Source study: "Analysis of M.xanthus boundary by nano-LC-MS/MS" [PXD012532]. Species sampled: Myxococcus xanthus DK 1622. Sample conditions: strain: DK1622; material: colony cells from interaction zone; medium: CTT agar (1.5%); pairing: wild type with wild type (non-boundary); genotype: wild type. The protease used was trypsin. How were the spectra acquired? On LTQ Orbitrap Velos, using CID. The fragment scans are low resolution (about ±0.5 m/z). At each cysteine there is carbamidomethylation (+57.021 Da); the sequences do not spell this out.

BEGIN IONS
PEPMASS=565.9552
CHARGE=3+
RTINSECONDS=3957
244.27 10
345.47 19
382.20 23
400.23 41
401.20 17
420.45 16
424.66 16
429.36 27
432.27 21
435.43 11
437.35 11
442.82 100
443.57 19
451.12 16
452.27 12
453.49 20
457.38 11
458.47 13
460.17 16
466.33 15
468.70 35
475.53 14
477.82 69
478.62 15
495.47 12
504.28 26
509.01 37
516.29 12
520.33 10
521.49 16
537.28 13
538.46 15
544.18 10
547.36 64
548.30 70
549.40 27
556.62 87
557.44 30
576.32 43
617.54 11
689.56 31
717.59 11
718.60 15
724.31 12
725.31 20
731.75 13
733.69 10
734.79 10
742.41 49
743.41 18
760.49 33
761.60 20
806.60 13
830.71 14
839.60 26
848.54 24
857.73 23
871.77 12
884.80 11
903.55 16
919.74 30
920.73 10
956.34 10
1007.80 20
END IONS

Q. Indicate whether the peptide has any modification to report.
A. Nope.

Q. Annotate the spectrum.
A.
477.82	y9++
742.41	b6
576.32	y5
468.70	b8++
760.49	y7
689.56	y6
429.36	y8++
839.60	b7 or y8-H2O
504.28	b9++
857.73	y8
761.60	y7 isotope
345.47	y6++
743.41	b6 isotope
420.45	b7++ or y8-H2O++
475.53	y4
457.38	y4-H2O
244.27	b2-H2O

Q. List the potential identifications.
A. NFHPMDPPAITQSIK (99%)

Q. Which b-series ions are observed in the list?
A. b6, b8 and b9.